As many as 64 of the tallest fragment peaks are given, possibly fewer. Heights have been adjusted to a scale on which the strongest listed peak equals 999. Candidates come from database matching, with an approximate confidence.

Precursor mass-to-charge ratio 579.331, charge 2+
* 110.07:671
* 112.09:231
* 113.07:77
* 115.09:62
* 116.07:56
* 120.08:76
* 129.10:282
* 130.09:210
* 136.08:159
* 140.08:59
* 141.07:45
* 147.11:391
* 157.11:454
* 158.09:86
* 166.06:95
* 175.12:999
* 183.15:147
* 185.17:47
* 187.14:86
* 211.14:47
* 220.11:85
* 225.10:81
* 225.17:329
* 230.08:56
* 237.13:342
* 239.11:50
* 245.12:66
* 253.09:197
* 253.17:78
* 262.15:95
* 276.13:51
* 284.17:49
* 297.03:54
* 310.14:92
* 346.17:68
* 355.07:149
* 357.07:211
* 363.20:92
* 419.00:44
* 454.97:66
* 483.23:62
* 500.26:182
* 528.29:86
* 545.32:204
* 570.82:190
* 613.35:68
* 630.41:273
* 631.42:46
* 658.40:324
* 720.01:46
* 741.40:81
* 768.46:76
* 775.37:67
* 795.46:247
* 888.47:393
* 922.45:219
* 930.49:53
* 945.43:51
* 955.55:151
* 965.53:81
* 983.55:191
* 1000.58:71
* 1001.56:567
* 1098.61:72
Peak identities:
175.12  y1 +R
262.15  y2 +S
363.20  y3 +T
500.26  y4 +H
613.35  y5 +I
741.40  y6 +Q
888.47  y7 +F
1001.56  y8 +I
545.32  b4
658.40  b5 +I
795.46  b6 +H
983.55  b8 +TS
157.11  y1-H2O
158.09  y1-NH3
245.12  y2-NH3
346.17  y3-NH3
483.23  y4-NH3
253.17  b2-NH3
528.29  b4-NH3
965.53  b8-H2O
630.41  a5
955.55  a8
570.82  p-NH3++
239.11  HT internal
276.13  FQ internal
110.07  imm(H)
112.09  imm(R-NH3)
120.08  imm(F)
Candidates:
1) RIFQIHTSR - high, 99%
PTMs: none
Elemental formula: C51H84N18O13
Theoretical neutral mass: 1156.6465 Da
Explained intensity: 59%
Bond coverage: 8 of 8
Organism: Homo sapiens

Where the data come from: The sample under study is from Homo sapiens. Digest: trypsin. Peptides were fragmented with HCD.